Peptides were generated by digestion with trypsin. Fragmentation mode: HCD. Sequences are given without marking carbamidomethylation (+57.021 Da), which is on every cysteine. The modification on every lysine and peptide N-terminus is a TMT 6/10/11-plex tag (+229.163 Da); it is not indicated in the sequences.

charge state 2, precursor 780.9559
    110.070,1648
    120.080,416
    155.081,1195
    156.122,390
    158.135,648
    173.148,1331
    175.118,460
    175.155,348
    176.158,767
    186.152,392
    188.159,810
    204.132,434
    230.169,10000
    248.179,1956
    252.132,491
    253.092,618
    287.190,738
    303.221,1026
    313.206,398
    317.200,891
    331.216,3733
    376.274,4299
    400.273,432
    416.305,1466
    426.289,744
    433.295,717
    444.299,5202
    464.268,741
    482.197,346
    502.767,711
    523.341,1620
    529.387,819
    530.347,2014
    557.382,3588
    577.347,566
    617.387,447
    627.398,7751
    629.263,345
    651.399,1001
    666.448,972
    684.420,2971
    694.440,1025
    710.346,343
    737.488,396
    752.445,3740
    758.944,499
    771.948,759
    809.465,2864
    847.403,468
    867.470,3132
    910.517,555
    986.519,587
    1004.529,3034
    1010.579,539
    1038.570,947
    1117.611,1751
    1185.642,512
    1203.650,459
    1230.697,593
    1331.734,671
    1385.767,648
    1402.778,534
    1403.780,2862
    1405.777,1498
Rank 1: TIIHDTQFK, 99%
Modified residues: only the fixed ones; Molecular formula: C66[13C]8H119N15[15N]2O19; Calculated monoisotopic mass: 1559.9077 Da; Mass error: -6.7 ppm; Intensity explained: 62%; Precursor neutral mass: 1559.897 Da; Order not shown by the fragments: none
Fragment assignments: 376.274 y1, 523.341 y2, 651.399 y3, 752.445 y4, 867.470 y5, 1004.529 y6, 502.767 y6++, 1117.611 y7, 1230.697 y8, 331.216 b1, 444.299 b2, 557.382 b3, 694.440 b4, 809.465 b5, 910.517 b6, 1038.570 b7, 1185.642 b8, 986.519 y6-H2O, 426.289 b2-H2O, 303.221 a1, 416.305 a2, 529.387 a3, 666.448 a4, 1010.579 a7, 771.948 precursor-H2O++, 253.092 internal HD, 482.197 internal HDTQ, 110.070 imm(H), 120.080 imm(F), 230.169 tag ion